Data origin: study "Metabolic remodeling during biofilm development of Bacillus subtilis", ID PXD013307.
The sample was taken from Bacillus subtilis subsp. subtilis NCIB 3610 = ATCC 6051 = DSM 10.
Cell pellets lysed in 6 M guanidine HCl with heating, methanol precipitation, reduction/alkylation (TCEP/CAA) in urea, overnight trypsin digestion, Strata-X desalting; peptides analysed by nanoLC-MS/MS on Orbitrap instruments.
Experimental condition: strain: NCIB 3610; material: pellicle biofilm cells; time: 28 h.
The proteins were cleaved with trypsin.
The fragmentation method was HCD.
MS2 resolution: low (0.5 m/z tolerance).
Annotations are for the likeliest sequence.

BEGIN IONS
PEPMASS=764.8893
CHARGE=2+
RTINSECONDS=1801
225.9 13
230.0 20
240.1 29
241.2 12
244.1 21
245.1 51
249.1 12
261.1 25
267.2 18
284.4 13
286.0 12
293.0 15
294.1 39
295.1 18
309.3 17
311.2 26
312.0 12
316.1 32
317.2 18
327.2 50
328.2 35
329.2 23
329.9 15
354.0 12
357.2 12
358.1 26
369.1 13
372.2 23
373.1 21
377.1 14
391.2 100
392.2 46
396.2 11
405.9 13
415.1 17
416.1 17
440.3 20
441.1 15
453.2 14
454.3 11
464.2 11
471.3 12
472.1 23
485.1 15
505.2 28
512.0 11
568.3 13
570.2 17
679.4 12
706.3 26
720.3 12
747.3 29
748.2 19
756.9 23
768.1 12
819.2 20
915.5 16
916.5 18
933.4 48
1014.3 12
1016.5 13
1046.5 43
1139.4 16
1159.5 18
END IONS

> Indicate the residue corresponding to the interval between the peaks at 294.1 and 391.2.
Measured gap 97.1 versus residue mass 97.1: a match to proline (P).

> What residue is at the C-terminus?
K (lysine).

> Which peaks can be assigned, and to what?
240.1 b2; 294.1 y2; 311.2 b3; 391.2 y3; 440.3 b4; 679.4 b6-H2O

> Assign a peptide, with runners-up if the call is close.
1) (pyro)-QKAEEQIASGIPM(ox)K: good

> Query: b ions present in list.
b2, b3 and b4.

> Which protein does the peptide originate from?
NADPH-dependent reductase BacG (bacG, P39644), residues 208 to 221.